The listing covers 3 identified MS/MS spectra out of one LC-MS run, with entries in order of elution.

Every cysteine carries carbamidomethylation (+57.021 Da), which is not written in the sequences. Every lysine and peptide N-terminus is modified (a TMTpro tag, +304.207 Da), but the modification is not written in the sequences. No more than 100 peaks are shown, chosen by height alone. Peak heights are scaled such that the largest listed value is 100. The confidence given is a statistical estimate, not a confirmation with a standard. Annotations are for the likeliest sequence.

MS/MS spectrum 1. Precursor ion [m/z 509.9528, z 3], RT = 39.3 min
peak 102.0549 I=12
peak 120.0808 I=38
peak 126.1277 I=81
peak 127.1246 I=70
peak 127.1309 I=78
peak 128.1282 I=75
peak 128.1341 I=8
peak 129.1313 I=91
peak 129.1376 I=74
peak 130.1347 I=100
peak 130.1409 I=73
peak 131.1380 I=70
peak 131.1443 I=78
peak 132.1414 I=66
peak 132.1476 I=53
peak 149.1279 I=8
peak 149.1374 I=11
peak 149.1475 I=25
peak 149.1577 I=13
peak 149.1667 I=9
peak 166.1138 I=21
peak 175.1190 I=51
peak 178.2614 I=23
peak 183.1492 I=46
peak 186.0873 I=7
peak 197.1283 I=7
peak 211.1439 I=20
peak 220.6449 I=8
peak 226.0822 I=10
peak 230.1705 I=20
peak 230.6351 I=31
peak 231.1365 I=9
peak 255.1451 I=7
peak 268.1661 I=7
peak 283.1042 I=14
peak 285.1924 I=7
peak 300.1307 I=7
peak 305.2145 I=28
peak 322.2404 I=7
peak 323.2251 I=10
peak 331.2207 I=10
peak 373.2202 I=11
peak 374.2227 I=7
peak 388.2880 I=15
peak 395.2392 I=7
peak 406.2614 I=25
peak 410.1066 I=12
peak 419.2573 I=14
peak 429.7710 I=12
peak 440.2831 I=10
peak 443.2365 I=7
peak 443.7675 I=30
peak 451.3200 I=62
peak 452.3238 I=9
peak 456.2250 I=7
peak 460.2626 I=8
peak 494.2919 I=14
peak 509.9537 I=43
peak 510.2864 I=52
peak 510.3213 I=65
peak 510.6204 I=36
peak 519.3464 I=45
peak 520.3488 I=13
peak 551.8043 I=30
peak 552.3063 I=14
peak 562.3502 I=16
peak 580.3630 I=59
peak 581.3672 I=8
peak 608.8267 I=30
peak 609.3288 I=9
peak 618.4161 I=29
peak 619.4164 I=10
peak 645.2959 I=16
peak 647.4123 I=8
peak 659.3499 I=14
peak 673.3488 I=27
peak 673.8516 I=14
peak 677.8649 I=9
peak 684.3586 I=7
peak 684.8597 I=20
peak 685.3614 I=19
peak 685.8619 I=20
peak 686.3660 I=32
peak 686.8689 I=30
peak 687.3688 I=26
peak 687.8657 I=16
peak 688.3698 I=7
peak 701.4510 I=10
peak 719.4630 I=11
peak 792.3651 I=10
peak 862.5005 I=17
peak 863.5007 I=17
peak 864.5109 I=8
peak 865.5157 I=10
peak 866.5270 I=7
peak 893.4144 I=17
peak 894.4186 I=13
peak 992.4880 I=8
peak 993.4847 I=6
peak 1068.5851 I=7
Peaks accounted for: 175.12 -> y1+ | 331.22 -> y2+ | 166.11 -> y2++ | 460.26 -> y3+ | 230.64 -> y3++ | 406.26 -> b1+ | 519.35 -> b2+ | 618.42 -> b3+ | 719.46 -> b4+ | 1068.59 -> b7+ | 443.24 -> y3-NH3+ | 645.30 -> y5-NH3+ | 792.37 -> y6-NH3+ | 893.41 -> y7-NH3+ | 992.49 -> y8-NH3+ | 701.45 -> b4-H2O+ | 509.95 -> p+++ | 102.05 -> imm(E) | 120.08 -> imm(F) | 305.21 -> tag ion | 126.13 -> tag reporter | 127.12 -> tag reporter | 127.13 -> tag reporter | 128.13 -> tag reporter | 128.13 -> tag reporter | 129.13 -> tag reporter | 129.14 -> tag reporter | 130.13 -> tag reporter | 130.14 -> tag reporter | 131.14 -> tag reporter | 131.14 -> tag reporter | 132.14 -> tag reporter | 132.15 -> tag reporter | 231.14 -> y3++ 13C | 510.29 -> p+++ 13C | 510.62 -> p+++ 13C2 | 520.35 -> b2+ 13C | 619.42 -> b3+ 13C | 894.42 -> y7-NH3+ 13C | 993.48 -> y8-NH3+ 13C
Possible peptides: {"TLVTFSDERR": "confident"}
Chemical formula: C60[13C]7H111N17[15N]2O21 | Matched intensity: 59% | From protein: Insulin receptor (Insr, P15208) | Precursor neutral mass: 1526.837 Da

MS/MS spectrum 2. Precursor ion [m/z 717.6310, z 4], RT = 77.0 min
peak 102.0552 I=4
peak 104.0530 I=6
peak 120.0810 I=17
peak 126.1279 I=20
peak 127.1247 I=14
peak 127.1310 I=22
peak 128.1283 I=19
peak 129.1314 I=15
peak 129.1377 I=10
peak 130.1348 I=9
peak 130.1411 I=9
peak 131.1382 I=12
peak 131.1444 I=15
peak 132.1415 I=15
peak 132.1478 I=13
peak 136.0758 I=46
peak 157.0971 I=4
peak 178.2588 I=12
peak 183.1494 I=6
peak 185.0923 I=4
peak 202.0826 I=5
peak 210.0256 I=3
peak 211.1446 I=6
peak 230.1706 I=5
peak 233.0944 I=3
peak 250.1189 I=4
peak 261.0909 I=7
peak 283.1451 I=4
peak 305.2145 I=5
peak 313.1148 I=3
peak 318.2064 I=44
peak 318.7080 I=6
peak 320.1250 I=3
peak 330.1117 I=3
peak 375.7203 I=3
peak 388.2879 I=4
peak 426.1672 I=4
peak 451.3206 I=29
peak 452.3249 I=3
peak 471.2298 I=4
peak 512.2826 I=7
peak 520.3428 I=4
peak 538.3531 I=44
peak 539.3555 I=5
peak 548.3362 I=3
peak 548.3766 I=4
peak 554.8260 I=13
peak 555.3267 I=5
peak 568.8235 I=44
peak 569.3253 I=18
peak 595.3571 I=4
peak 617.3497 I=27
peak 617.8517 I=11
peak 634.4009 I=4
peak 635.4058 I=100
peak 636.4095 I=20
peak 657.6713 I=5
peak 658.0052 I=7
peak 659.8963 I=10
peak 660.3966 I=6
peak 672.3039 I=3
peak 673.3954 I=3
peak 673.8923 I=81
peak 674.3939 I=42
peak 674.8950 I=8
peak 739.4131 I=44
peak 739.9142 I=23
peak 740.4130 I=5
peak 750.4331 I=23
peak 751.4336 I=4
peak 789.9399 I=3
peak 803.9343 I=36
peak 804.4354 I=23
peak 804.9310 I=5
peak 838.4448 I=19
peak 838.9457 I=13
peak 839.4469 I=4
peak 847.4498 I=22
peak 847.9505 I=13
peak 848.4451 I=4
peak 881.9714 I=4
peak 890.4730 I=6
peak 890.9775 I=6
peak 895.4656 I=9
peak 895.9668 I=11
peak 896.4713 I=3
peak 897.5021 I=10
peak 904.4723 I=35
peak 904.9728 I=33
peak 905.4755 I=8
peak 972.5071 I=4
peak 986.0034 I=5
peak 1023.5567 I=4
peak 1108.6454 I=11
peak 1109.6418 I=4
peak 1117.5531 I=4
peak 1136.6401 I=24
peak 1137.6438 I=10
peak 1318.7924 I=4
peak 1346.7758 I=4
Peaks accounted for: 451.32 -> y1+ | 538.35 -> y2+ | 635.41 -> y3+ | 318.21 -> y3++ | 750.43 -> y4+ | 375.72 -> y4++ | 897.50 -> y5+ | 1023.56 -> b6+ | 512.28 -> b6++ | 1136.64 -> b7+ | 568.82 -> b7++ | 617.35 -> b8++ | 1346.78 -> b9+ | 673.89 -> b9++ | 739.41 -> b10++ | 803.93 -> b11++ | 847.45 -> b12++ | 904.47 -> b13++ | 986.00 -> b14++ | 520.34 -> y2-H2O+ | 838.44 -> b12-H2O++ | 895.47 -> b13-H2O++ | 1108.65 -> a7+ | 157.10 -> int(PS-CO) | 183.15 -> int(LP-CO) | 185.09 -> int(PS) | 202.08 -> int(SN) | 211.14 -> int(LP) | 233.09 -> int(ME-CO) | 261.09 -> int(ME) | 426.17 -> int(YFD) | 471.23 -> int(PIME) | 672.30 -> int(PIMESN) | 102.06 -> imm(E) | 104.05 -> imm(M) | 120.08 -> imm(F) | 136.08 -> imm(Y) | 305.21 -> tag ion | 126.13 -> tag reporter | 127.12 -> tag reporter | 127.13 -> tag reporter | 128.13 -> tag reporter | 129.13 -> tag reporter | 129.14 -> tag reporter | 130.13 -> tag reporter | 130.14 -> tag reporter | 131.14 -> tag reporter | 131.14 -> tag reporter | 132.14 -> tag reporter | 132.15 -> tag reporter | 318.71 -> y3++ 13C | 452.32 -> y1+ 13C | 539.36 -> y2+ 13C | 569.33 -> b7++ 13C | 617.85 -> b8++ 13C | 636.41 -> y3+ 13C | 674.39 -> b9++ 13C | 674.90 -> b9++ 13C2 | 739.91 -> b10++ 13C | 740.41 -> b10++ 13C2 | 751.43 -> y4+ 13C | 804.44 -> b11++ 13C | 804.93 -> b11++ 13C2 | 838.95 -> b12-H2O++ 13C | 839.45 -> b12-H2O++ 13C2 | 847.95 -> b12++ 13C | 848.45 -> b12++ 13C2 | 895.97 -> b13-H2O++ 13C | 896.47 -> b13-H2O++ 13C2 | 904.97 -> b13++ 13C | 905.48 -> b13++ 13C2 | 1109.64 -> a7+ 13C | 1137.64 -> b7+ 13C
Possible peptides: {"YREVNGLPIMESNYFDPSK": "confident"}
Chemical formula: C117[13C]14H201N27[15N]4O38S | Matched intensity: 90% | From protein: NADH dehydrogenase [ubiquinone] 1 beta subcomplex subunit 11, mitochondrial (Ndufb11, O09111) | Precursor neutral mass: 2866.495 Da

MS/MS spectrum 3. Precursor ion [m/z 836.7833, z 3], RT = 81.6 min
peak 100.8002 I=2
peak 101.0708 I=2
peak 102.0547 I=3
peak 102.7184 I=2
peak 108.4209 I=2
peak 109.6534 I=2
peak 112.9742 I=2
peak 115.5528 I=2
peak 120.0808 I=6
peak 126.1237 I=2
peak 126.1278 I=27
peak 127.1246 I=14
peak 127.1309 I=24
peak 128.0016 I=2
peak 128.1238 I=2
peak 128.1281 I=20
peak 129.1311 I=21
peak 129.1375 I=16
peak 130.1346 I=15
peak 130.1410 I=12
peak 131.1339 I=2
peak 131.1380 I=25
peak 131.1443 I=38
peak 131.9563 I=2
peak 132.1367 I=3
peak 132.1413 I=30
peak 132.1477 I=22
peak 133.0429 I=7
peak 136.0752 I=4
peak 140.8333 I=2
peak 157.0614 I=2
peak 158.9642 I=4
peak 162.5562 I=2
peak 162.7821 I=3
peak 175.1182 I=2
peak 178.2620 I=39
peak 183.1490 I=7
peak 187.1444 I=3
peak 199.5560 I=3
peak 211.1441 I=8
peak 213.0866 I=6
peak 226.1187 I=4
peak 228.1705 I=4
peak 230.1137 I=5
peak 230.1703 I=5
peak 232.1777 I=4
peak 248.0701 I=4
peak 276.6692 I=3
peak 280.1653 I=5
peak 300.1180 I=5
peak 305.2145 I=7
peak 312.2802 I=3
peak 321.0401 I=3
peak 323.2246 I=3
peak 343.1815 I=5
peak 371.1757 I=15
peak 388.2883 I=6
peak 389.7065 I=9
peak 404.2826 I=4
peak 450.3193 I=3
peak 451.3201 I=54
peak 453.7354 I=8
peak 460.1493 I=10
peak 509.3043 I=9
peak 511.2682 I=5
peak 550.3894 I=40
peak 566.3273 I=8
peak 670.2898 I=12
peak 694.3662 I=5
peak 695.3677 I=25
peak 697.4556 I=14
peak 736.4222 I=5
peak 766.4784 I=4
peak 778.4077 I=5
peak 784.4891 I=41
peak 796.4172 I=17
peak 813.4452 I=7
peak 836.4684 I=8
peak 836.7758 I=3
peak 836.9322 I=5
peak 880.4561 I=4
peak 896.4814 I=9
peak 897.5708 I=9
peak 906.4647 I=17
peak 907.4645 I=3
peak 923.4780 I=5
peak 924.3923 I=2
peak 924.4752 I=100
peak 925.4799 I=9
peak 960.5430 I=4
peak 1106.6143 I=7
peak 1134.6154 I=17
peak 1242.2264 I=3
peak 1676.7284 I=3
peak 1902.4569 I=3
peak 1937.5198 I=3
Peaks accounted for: 451.32 -> y1+ | 550.39 -> y2+ | 697.46 -> y3+ | 784.49 -> y4+ | 897.57 -> y5+ | 509.30 -> b2+ | 566.33 -> b3+ | 695.37 -> b4+ | 796.42 -> b5+ | 924.48 -> b6+ | 1134.62 -> b8+ | 766.48 -> y4-H2O+ | 778.41 -> b5-H2O+ | 906.46 -> b6-H2O+ | 896.48 -> a6+ | 1106.61 -> a8+ | 836.78 -> p+++ | 183.15 -> int(PL-CO) | 211.14 -> int(PL) | 226.12 -> int(QP) | 230.11 -> int(TQ) | 248.07 -> int(CS) | 371.18 -> int(PLC) | 101.07 -> imm(Q) | 102.05 -> imm(E) | 120.08 -> imm(F) | 133.04 -> imm(C(cam)) | 305.21 -> tag ion | 126.12 -> tag reporter | 126.13 -> tag reporter | 127.12 -> tag reporter | 127.13 -> tag reporter | 128.12 -> tag reporter | 128.13 -> tag reporter | 129.13 -> tag reporter | 129.14 -> tag reporter | 130.13 -> tag reporter | 130.14 -> tag reporter | 131.13 -> tag reporter | 131.14 -> tag reporter | 131.14 -> tag reporter | 132.14 -> tag reporter | 132.14 -> tag reporter | 132.15 -> tag reporter | 907.46 -> b6-H2O+ 13C | 925.48 -> b6+ 13C
Possible peptides: {"GFGETQPLCSETISFVK": "confident"}
Chemical formula: C100[13C]14H180N22[15N]4O34S | Matched intensity: 75% | From protein: Alpha-protein kinase 2 (Alpk2, Q91ZB0) | Precursor neutral mass: 2507.328 Da

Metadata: The sample under study is from Mus musculus. Recorded for this sample: material: heart. Proteins were digested with trypsin. The measurements used Orbitrap Fusion Lumos as the mass spectrometer and HCD for fragmentation.